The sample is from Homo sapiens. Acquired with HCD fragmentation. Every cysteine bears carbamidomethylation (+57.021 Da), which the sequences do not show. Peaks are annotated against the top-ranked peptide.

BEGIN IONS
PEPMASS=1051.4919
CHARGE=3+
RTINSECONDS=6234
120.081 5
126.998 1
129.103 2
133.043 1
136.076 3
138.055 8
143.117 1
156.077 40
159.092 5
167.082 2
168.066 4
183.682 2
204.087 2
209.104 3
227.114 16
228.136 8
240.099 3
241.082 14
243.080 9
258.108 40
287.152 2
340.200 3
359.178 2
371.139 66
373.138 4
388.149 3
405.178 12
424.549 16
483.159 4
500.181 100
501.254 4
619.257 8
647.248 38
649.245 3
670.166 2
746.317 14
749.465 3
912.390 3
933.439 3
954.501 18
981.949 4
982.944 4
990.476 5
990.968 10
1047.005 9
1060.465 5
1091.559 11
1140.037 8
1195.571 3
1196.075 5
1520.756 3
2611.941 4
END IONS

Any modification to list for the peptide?
Yes. To report: cyclisation to pyroglutamate on the N-terminus.

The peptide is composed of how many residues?
Length: 27 residues.

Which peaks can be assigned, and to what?
156.077 y1, 227.114 y2, 340.200 y3, 954.501 y9, 1091.559 y10, 1520.756 y14, 933.439 y17^2, 990.476 y18^2, 1047.005 y19^2, 1140.037 y20^2, 243.080 b2, 371.139 b3, 500.181 b4, 647.248 b5, 746.317 b6, 1060.465 b8, 209.104 y2-H2O, 981.949 y18-NH3^2, 1195.571 y21-NH3^2, 483.159 b4-NH3, 619.257 a5, 228.136 int(VQ), 240.099 int(QE-H2O), 258.108 int(QE), 405.178 int(QEF), 120.081 immonium F, 159.092 immonium W, 1196.075 y21-NH3^2 isotope

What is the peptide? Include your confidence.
{"[-17.0265]-QMQEFVQWLNSEEAMNLHPVEFAALAH": 0.99}

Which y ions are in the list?
y1, y2, y3, y9, y10, y14, y17, y18, y19 and y20.

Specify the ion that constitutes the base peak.
Ion b4 is the peak at m/z 500.181: the first 4 residues (QMQE), charge 1+.

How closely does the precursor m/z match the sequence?
Theoretical m/z = 1051.4917, thus error = +0.2 ppm.